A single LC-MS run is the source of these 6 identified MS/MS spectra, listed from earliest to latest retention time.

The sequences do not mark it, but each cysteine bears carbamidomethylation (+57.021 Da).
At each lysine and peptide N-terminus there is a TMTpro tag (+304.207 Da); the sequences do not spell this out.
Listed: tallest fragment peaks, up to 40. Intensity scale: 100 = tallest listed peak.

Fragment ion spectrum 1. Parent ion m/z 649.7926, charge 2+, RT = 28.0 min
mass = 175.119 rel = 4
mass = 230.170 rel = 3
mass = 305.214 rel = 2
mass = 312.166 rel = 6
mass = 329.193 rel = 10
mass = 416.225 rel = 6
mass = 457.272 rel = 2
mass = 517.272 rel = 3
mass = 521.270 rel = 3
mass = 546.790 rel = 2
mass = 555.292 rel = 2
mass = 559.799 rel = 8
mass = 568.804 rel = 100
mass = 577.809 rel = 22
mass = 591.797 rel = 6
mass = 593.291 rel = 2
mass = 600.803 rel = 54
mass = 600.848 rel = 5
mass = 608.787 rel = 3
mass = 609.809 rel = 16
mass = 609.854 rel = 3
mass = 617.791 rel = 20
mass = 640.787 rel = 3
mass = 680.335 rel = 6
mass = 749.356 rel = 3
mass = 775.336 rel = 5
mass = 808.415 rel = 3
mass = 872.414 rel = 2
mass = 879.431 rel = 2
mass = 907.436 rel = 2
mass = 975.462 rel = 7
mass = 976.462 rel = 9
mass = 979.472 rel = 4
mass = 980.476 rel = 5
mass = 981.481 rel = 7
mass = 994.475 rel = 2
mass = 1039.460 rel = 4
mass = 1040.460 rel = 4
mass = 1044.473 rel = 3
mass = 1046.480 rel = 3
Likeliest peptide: M(+15.99)S(+79.97)YTSPGR
Conf.: very high
Fragment assignments:
mass = 175.119 rel = 4 id = y1
mass = 230.170 rel = 3 id = ?
mass = 305.214 rel = 2 id = tag ion
mass = 312.166 rel = 6 id = y3-NH3
mass = 329.193 rel = 10 id = y3
mass = 416.225 rel = 6 id = y4
mass = 457.272 rel = 2 id = ?
mass = 517.272 rel = 3 id = y5
mass = 521.270 rel = 3 id = b2-H3PO4
mass = 546.790 rel = 2 id = ?
mass = 555.292 rel = 2 id = ?
mass = 559.799 rel = 8 id = ?
mass = 568.804 rel = 100 id = ?
mass = 577.809 rel = 22 id = ?
mass = 591.797 rel = 6 id = ?
mass = 593.291 rel = 2 id = ?
mass = 600.803 rel = 54 id = parent-H3PO4^2
mass = 600.848 rel = 5 id = ?
mass = 608.787 rel = 3 id = ?
mass = 609.809 rel = 16 id = ?
mass = 609.854 rel = 3 id = ?
mass = 617.791 rel = 20 id = parent-CH4SO^2
mass = 640.787 rel = 3 id = parent-H2O^2
mass = 680.335 rel = 6 id = y6
mass = 749.356 rel = 3 id = y7-H3PO4
mass = 775.336 rel = 5 id = ?
mass = 808.415 rel = 3 id = ?
mass = 872.414 rel = 2 id = b5-H3PO4
mass = 879.431 rel = 2 id = ?
mass = 907.436 rel = 2 id = ?
mass = 975.462 rel = 7 id = ?
mass = 976.462 rel = 9 id = ?
mass = 979.472 rel = 4 id = ?
mass = 980.476 rel = 5 id = ?
mass = 981.481 rel = 7 id = ?
mass = 994.475 rel = 2 id = ?
mass = 1039.460 rel = 4 id = ?
mass = 1040.460 rel = 4 id = ?
mass = 1044.473 rel = 3 id = ?
mass = 1046.480 rel = 3 id = ?

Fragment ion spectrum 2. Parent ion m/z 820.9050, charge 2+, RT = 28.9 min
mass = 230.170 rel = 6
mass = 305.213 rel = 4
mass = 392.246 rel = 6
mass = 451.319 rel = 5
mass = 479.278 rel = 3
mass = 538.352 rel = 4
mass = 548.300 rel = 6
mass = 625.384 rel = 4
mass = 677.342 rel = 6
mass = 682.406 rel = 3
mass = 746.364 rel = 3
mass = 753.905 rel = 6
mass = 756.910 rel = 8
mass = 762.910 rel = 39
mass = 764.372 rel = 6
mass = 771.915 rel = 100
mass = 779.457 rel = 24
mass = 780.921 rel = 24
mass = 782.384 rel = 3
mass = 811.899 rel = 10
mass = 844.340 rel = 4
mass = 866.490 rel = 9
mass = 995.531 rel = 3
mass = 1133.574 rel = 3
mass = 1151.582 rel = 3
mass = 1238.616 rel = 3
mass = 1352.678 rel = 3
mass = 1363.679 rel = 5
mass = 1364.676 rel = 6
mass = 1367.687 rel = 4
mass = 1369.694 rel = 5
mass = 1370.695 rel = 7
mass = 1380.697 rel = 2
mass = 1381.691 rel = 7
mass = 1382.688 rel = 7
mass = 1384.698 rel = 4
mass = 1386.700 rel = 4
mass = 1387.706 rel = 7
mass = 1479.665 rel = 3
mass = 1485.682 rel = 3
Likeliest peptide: SSS(+79.97)ESPGSSK
Conf.: very high
Fragment assignments:
mass = 230.170 rel = 6 id = ?
mass = 305.213 rel = 4 id = tag ion
mass = 392.246 rel = 6 id = b1
mass = 451.319 rel = 5 id = y1
mass = 479.278 rel = 3 id = b2
mass = 538.352 rel = 4 id = y2
mass = 548.300 rel = 6 id = b3-H3PO4
mass = 625.384 rel = 4 id = y3
mass = 677.342 rel = 6 id = b4-H3PO4
mass = 682.406 rel = 3 id = y4
mass = 746.364 rel = 3 id = ?
mass = 753.905 rel = 6 id = ?
mass = 756.910 rel = 8 id = ?
mass = 762.910 rel = 39 id = ?
mass = 764.372 rel = 6 id = b5-H3PO4
mass = 771.915 rel = 100 id = parent-H3PO4^2
mass = 779.457 rel = 24 id = y5
mass = 780.921 rel = 24 id = ?
mass = 782.384 rel = 3 id = ?
mass = 811.899 rel = 10 id = parent-H2O^2
mass = 844.340 rel = 4 id = b5-H2O
mass = 866.490 rel = 9 id = y6
mass = 995.531 rel = 3 id = y7
mass = 1133.574 rel = 3 id = ?
mass = 1151.582 rel = 3 id = y9-H3PO4
mass = 1238.616 rel = 3 id = ?
mass = 1352.678 rel = 3 id = ?
mass = 1363.679 rel = 5 id = ?
mass = 1364.676 rel = 6 id = ?
mass = 1367.687 rel = 4 id = ?
mass = 1369.694 rel = 5 id = ?
mass = 1370.695 rel = 7 id = ?
mass = 1380.697 rel = 2 id = ?
mass = 1381.691 rel = 7 id = ?
mass = 1382.688 rel = 7 id = ?
mass = 1384.698 rel = 4 id = ?
mass = 1386.700 rel = 4 id = ?
mass = 1387.706 rel = 7 id = ?
mass = 1479.665 rel = 3 id = ?
mass = 1485.682 rel = 3 id = ?

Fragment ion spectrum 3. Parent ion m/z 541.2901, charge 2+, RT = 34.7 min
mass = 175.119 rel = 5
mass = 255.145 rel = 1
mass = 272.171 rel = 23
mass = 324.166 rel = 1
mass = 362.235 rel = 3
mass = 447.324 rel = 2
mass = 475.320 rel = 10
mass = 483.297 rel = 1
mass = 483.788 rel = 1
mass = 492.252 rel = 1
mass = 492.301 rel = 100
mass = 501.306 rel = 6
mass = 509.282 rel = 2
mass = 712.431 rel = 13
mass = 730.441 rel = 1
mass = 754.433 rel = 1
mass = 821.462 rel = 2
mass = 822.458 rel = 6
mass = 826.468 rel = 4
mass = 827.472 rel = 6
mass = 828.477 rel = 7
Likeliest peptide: GIPAS(+79.97)PR
Conf.: very high
Fragment assignments:
mass = 175.119 rel = 5 id = y1
mass = 255.145 rel = 1 id = y2-NH3
mass = 272.171 rel = 23 id = y2
mass = 324.166 rel = 1 id = ?
mass = 362.235 rel = 3 id = b1
mass = 447.324 rel = 2 id = a2
mass = 475.320 rel = 10 id = b2
mass = 483.297 rel = 1 id = ?
mass = 483.788 rel = 1 id = ?
mass = 492.252 rel = 1 id = ?
mass = 492.301 rel = 100 id = parent-H3PO4^2
mass = 501.306 rel = 6 id = ?
mass = 509.282 rel = 2 id = y5-H3PO4
mass = 712.431 rel = 13 id = b5-H3PO4
mass = 730.441 rel = 1 id = ?
mass = 754.433 rel = 1 id = ?
mass = 821.462 rel = 2 id = ?
mass = 822.458 rel = 6 id = ?
mass = 826.468 rel = 4 id = ?
mass = 827.472 rel = 6 id = ?
mass = 828.477 rel = 7 id = ?

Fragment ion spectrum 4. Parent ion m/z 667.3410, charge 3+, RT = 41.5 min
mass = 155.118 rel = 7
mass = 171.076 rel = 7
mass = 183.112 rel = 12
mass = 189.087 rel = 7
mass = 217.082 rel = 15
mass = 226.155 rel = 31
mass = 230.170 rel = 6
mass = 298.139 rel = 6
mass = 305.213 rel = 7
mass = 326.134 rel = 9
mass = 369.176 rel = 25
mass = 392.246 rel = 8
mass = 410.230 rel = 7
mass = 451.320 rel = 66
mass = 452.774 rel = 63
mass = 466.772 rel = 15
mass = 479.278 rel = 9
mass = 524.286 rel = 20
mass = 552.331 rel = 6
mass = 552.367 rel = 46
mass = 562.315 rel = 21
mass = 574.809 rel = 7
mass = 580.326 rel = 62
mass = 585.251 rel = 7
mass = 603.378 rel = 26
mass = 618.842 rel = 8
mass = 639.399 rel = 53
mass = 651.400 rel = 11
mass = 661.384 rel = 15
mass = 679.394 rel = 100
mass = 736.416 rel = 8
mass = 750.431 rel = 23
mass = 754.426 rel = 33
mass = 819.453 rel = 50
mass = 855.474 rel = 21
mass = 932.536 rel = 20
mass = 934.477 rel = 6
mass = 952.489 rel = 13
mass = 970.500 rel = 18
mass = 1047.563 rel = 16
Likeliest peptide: SSTVAS(+79.97)LDTDSTK
Conf.: very high
Fragment assignments:
mass = 155.118 rel = 7 id = ?
mass = 171.076 rel = 7 id = internal ST-H2O
mass = 183.112 rel = 12 id = ?
mass = 189.087 rel = 7 id = internal ST
mass = 217.082 rel = 15 id = internal DT
mass = 226.155 rel = 31 id = ?
mass = 230.170 rel = 6 id = ?
mass = 298.139 rel = 6 id = ?
mass = 305.213 rel = 7 id = tag ion
mass = 326.134 rel = 9 id = ?
mass = 369.176 rel = 25 id = ?
mass = 392.246 rel = 8 id = b1
mass = 410.230 rel = 7 id = ?
mass = 451.320 rel = 66 id = y1
mass = 452.774 rel = 63 id = ?
mass = 466.772 rel = 15 id = ?
mass = 479.278 rel = 9 id = b2
mass = 524.286 rel = 20 id = ?
mass = 552.331 rel = 6 id = a3
mass = 552.367 rel = 46 id = y2
mass = 562.315 rel = 21 id = b3-H2O
mass = 574.809 rel = 7 id = ?
mass = 580.326 rel = 62 id = b3
mass = 585.251 rel = 7 id = ?
mass = 603.378 rel = 26 id = ?
mass = 618.842 rel = 8 id = ?
mass = 639.399 rel = 53 id = y3
mass = 651.400 rel = 11 id = a4
mass = 661.384 rel = 15 id = b4-H2O
mass = 679.394 rel = 100 id = b4
mass = 736.416 rel = 8 id = y4-H2O
mass = 750.431 rel = 23 id = b5
mass = 754.426 rel = 33 id = y4
mass = 819.453 rel = 50 id = b6-H3PO4
mass = 855.474 rel = 21 id = y5
mass = 932.536 rel = 20 id = b7-H3PO4
mass = 934.477 rel = 6 id = ?
mass = 952.489 rel = 13 id = y6-H2O
mass = 970.500 rel = 18 id = y6
mass = 1047.563 rel = 16 id = b8-H3PO4

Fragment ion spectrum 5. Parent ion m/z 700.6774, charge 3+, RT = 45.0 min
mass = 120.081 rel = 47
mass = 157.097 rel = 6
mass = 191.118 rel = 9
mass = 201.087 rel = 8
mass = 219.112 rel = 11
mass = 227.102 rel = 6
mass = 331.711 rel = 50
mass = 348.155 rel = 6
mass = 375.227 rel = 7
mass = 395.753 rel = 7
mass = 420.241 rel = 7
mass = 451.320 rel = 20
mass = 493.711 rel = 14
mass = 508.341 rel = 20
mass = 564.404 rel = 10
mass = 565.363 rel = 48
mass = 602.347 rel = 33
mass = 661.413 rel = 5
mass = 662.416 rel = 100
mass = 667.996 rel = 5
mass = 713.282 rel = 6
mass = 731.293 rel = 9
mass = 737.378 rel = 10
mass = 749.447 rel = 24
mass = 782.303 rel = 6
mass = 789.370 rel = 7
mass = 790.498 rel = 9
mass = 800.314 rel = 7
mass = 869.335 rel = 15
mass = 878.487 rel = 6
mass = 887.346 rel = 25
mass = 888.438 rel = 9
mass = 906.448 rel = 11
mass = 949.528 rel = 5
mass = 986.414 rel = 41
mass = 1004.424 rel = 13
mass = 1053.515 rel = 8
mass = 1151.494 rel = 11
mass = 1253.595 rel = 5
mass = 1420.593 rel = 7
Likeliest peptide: DS(+79.97)GSSSVFAESPGGK
Conf.: high
Could also be: DSGS(+79.97)SSVFAESPGGK, very low
Too few site-determining ions to place the modification firmly.
Fragment assignments under the best match:
mass = 120.081 rel = 47 id = immonium F
mass = 157.097 rel = 6 id = ?
mass = 191.118 rel = 9 id = internal FA-CO
mass = 201.087 rel = 8 id = internal AE
mass = 219.112 rel = 11 id = internal FA
mass = 227.102 rel = 6 id = ?
mass = 331.711 rel = 50 id = y4^2
mass = 348.155 rel = 6 id = internal FAE
mass = 375.227 rel = 7 id = y5^2
mass = 395.753 rel = 7 id = ?
mass = 420.241 rel = 7 id = b1
mass = 451.320 rel = 20 id = y1
mass = 493.711 rel = 14 id = ?
mass = 508.341 rel = 20 id = y2
mass = 564.404 rel = 10 id = ?
mass = 565.363 rel = 48 id = y3
mass = 602.347 rel = 33 id = ?
mass = 661.413 rel = 5 id = ?
mass = 662.416 rel = 100 id = y4
mass = 667.996 rel = 5 id = ?
mass = 713.282 rel = 6 id = b4-H2O
mass = 731.293 rel = 9 id = b4
mass = 737.378 rel = 10 id = ?
mass = 749.447 rel = 24 id = y5
mass = 782.303 rel = 6 id = ?
mass = 789.370 rel = 7 id = ?
mass = 790.498 rel = 9 id = ?
mass = 800.314 rel = 7 id = b5-H2O
mass = 869.335 rel = 15 id = ?
mass = 878.487 rel = 6 id = y6
mass = 887.346 rel = 25 id = b6-H2O
mass = 888.438 rel = 9 id = ?
mass = 906.448 rel = 11 id = b7-H3PO4
mass = 949.528 rel = 5 id = y7
mass = 986.414 rel = 41 id = b7-H2O
mass = 1004.424 rel = 13 id = b7
mass = 1053.515 rel = 8 id = b8-H3PO4
mass = 1151.494 rel = 11 id = b8
mass = 1253.595 rel = 5 id = b10-H3PO4
mass = 1420.593 rel = 7 id = b11-H2O

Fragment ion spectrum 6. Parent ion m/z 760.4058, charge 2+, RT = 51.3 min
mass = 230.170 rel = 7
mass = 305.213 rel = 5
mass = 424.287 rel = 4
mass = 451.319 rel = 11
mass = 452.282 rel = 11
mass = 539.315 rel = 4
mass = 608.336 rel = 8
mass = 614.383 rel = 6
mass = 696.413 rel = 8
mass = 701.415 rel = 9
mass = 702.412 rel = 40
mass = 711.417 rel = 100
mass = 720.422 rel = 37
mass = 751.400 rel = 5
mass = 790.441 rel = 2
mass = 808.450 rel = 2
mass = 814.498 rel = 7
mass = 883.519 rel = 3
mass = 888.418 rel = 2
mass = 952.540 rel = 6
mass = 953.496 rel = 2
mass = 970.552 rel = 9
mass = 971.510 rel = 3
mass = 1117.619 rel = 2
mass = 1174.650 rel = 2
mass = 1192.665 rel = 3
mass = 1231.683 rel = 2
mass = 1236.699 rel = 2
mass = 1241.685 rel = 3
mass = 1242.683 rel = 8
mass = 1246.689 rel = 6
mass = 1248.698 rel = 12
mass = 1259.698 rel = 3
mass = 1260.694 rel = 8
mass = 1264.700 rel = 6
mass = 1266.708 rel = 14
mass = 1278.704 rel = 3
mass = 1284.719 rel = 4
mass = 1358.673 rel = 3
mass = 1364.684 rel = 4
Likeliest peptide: FSS(+79.97)LSYK
Conf.: very high
Fragment assignments:
mass = 230.170 rel = 7 id = ?
mass = 305.213 rel = 5 id = tag ion
mass = 424.287 rel = 4 id = a1
mass = 451.319 rel = 11 id = y1
mass = 452.282 rel = 11 id = b1
mass = 539.315 rel = 4 id = b2
mass = 608.336 rel = 8 id = b3-H3PO4
mass = 614.383 rel = 6 id = y2
mass = 696.413 rel = 8 id = ?
mass = 701.415 rel = 9 id = y3
mass = 702.412 rel = 40 id = ?
mass = 711.417 rel = 100 id = parent-H3PO4^2
mass = 720.422 rel = 37 id = ?
mass = 751.400 rel = 5 id = parent-H2O^2
mass = 790.441 rel = 2 id = ?
mass = 808.450 rel = 2 id = b5-H3PO4
mass = 814.498 rel = 7 id = y4
mass = 883.519 rel = 3 id = y5-H3PO4
mass = 888.418 rel = 2 id = b5-H2O
mass = 952.540 rel = 6 id = ?
mass = 953.496 rel = 2 id = ?
mass = 970.552 rel = 9 id = y6-H3PO4
mass = 971.510 rel = 3 id = b6-H3PO4
mass = 1117.619 rel = 2 id = ?
mass = 1174.650 rel = 2 id = ?
mass = 1192.665 rel = 3 id = ?
mass = 1231.683 rel = 2 id = ?
mass = 1236.699 rel = 2 id = ?
mass = 1241.685 rel = 3 id = ?
mass = 1242.683 rel = 8 id = ?
mass = 1246.689 rel = 6 id = ?
mass = 1248.698 rel = 12 id = ?
mass = 1259.698 rel = 3 id = ?
mass = 1260.694 rel = 8 id = ?
mass = 1264.700 rel = 6 id = ?
mass = 1266.708 rel = 14 id = ?
mass = 1278.704 rel = 3 id = ?
mass = 1284.719 rel = 4 id = ?
mass = 1358.673 rel = 3 id = ?
mass = 1364.684 rel = 4 id = ?

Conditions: This one is from Homo sapiens. The study builds a human iPSC-derived sensory neuron model of paclitaxel-induced axon degeneration and screens kinase inhibitors for neuroprotection, identifying STE20 kinases (MAP4K4, MINK1, TNIK) as targets. This dataset holds the 24 high-pH reversed-phase fractions of one TMTpro 18plex phosphoproteome multiplex, in which the compared conditions are mixed within each run. SDS lysis, reduction/alkylation, methanol/chloroform precipitation, Lys-C/trypsin digestion, Fe-NTA phosphopeptide enrichment, TMTpro 18plex labelling, high-pH reversed-phase fractionation into 24 fractions, LC-MS/MS on Orbitrap Ascend. The sample: run type: fraction series; extract: Fe-NTA phosphopeptide enrichment; fraction: 14. The protease used was trypsin. The measurements used Orbitrap Ascend as the mass spectrometer and HCD for fragmentation.